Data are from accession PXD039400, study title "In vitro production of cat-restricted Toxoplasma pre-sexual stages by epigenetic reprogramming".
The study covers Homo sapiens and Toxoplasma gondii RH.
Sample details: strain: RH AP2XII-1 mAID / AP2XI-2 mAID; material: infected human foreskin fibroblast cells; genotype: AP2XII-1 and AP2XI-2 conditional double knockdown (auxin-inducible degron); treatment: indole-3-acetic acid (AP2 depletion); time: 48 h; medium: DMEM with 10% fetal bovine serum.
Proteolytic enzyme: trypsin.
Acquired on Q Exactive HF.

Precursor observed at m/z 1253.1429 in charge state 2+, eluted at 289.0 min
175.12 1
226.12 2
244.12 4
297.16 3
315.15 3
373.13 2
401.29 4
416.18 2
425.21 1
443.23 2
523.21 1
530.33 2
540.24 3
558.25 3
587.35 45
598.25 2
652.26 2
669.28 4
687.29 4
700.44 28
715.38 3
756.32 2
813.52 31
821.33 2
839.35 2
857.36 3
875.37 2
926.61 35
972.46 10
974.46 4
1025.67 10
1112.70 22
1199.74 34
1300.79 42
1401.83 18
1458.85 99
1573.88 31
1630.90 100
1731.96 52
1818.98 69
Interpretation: AATAQDESTGDGTTSSVLLIGELLR
Confidence in the match: 0.99
Alternatives: none in contention
PTMs: none
Elemental formula: C104H177N29O42
Mass error: +4.3 ppm
Backbone bonds with an ion: 19 of 24
Protein match: Putative TCP-1 chaperonin (BN1205_009820, B9PVE9)
Position in protein: 78-102
Residues whose order the peaks leave open: A1-Q5
Peaks accounted for: 175.12: y1 | 226.12: b3-H2O | 297.16: b4-H2O | 373.13: QDE internal | 401.29: y3 | 416.18: TAQD internal | 425.21: b5-H2O | 443.23: b5 | 530.33: y4 | 540.24: b6-H2O | 558.25: b6 | 587.35: y5 | 669.28: b7-H2O | 687.29: b7 | 700.44: y6 | 756.32: b8-H2O | 813.52: y7 | 857.36: b9-H2O | 875.37: b9 | 926.61: y8 | 1025.67: y9 | 1112.70: y10 | 1199.74: y11 | 1300.79: y12 | 1401.83: y13 | 1458.85: y14 | 1573.88: y15 | 1630.90: y16 | 1731.96: y17 | 1818.98: y18